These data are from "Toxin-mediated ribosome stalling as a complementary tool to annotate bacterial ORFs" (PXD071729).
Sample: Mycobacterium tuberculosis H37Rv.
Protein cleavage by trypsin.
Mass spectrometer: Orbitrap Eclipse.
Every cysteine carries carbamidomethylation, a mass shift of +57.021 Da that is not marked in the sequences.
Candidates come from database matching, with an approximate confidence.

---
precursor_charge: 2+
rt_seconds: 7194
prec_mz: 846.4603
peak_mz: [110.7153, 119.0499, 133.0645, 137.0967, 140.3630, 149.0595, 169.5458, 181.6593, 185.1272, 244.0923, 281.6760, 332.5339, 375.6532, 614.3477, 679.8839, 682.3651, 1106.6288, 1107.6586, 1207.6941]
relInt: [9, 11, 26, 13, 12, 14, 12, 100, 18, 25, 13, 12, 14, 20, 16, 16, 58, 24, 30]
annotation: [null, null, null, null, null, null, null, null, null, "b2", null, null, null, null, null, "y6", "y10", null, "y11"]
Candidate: DQLQTPLTLVGGFFR
Probability correct: 90%
Modified residues: none
Molecular formula: C78H122N20O22
Theoretical neutral mass: 1690.9043 Da
Taxon: Mycobacterium tuberculosis
Residues whose order the peaks leave open: D1-Q2, L3-Q4, P6-L9, V10-R15